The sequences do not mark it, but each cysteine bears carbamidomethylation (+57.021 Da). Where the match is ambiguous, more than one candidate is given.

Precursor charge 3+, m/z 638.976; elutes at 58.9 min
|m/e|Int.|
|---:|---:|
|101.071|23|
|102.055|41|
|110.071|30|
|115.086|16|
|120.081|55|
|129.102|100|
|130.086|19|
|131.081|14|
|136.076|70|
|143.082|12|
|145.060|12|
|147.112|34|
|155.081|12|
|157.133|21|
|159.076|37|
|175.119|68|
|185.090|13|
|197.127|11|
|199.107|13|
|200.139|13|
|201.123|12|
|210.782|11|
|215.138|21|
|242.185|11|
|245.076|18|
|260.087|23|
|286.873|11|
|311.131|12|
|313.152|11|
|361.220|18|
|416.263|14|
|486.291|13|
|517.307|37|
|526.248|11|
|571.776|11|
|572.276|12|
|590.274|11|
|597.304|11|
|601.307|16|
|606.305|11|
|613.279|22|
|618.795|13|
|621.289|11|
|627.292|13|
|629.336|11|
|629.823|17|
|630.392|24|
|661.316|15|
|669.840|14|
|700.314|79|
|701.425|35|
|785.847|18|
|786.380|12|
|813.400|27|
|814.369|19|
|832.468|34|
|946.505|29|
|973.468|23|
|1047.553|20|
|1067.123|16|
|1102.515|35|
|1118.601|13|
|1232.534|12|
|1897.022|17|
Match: KALQCLSGDELSSYSEK
Chance of being right: 99%
Bonds covered: 8 of 16 | Taxon: Marchantia polymorpha | Neutral mass: 1913.906 Da | Order not shown by the fragments: K1-A2, L3-C5, L6-D9, Y14-E16
Peaks accounted for: 129.102 y1-H2O; 700.314 y6; 136.076 Y immonium; 102.055 E immonium; 1102.515 b10; 147.112 y1; 813.400 y7; 260.087 int(SGD); 973.468 b9; 101.071 Q immonium; 613.279 y5; 130.086 y1-NH3; 601.307 b5; 200.139 b2; 526.248 y4

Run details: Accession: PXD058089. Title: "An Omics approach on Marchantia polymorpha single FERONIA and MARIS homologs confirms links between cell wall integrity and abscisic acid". The sample was prepared from Marchantia polymorpha. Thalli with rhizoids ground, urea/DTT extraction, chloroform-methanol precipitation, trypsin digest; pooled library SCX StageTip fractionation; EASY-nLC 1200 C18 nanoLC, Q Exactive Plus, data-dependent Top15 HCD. Protease used: trypsin. Instrument used: Q Exactive Plus. Fragmentation used: HCD.